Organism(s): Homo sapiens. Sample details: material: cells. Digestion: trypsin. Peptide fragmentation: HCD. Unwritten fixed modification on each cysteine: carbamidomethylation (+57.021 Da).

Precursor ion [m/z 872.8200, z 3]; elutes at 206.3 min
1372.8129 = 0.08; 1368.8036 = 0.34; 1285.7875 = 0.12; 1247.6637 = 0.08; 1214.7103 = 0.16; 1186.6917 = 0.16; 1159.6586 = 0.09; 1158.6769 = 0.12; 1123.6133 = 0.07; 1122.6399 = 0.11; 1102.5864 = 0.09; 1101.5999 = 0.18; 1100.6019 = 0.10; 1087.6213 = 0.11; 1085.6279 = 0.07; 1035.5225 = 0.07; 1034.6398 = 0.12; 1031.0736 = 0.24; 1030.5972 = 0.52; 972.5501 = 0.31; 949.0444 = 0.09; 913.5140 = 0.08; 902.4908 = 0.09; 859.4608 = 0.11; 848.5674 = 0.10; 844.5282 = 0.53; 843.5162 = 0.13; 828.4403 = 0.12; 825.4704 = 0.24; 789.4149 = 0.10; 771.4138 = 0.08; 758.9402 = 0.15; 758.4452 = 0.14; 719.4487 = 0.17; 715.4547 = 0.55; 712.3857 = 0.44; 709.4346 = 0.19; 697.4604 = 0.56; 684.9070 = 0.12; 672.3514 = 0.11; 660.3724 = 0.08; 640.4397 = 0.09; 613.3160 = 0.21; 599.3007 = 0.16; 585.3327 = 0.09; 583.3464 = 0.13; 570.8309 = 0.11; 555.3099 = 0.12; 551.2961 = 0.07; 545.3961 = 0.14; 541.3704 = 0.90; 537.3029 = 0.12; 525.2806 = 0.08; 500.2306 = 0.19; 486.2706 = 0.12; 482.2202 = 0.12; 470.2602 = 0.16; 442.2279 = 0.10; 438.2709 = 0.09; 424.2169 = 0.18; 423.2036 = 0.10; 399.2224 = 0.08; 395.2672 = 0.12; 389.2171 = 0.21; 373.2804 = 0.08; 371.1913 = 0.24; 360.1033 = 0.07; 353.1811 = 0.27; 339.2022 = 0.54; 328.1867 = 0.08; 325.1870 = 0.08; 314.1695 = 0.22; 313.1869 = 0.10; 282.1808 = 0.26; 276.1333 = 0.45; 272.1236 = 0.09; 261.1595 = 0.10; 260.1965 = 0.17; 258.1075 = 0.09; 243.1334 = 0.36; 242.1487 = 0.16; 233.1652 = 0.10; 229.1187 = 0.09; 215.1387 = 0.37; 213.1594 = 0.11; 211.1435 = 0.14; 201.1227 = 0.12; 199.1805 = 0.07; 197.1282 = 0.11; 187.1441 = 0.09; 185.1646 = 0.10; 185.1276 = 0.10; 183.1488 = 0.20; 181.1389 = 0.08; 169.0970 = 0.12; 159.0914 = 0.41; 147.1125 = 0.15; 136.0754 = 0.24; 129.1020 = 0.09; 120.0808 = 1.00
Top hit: LEAADLVIFQFPLQWFGVPAILK selected as M+1
P(correct): 0.70
Alternative assignments: LEAADLVIFQ[Deamidated]FPLQWFGVPAILK 0.20
The 1 Da shift has two readings: isotope or deamidation.
Measured neutral mass: 2615.438 Da (M+1 peak)
Ions assigned for the leading candidate: immonium F 120.08, y1-H2O 129.10, y1 147.11, immonium W 159.09, PA internal 169.10, PL-CO internal 183.15, AI internal 185.13, LV-CO internal 185.16, y3^2 187.14, VP internal 197.13, DL-CO internal 201.12, PL internal 211.14, LV internal 213.16, a2 215.14, DL internal 229.12, IF-CO internal 233.17, LQ internal 242.15, b2 243.13, AAD internal 258.11, y2 260.20, IF internal 261.16, EAA internal 272.12, FQ internal 276.13, PAI internal 282.18, b3 314.17, GVPA internal 325.19, DLV internal 328.19, PLQ internal 339.20, AADL internal 371.19, y3 373.28, IFQ internal 389.22, PAIL internal 395.27, ADLV internal 399.22, FQF internal 423.20, b5-H2O 482.22, QFPL internal 486.27, b5 500.23, PLQW internal 525.28, y5 541.37, b6 613.32, y6 640.44, PLQWF internal 672.35, y12^2 684.91, y7 697.46, b7 712.39, y13^2 758.45, y13^2 isotope 758.94, b8 825.47, y8 844.53, y9 1030.60, b10 1100.60, b10 isotope 1101.60, b11 1247.66, y12 1368.80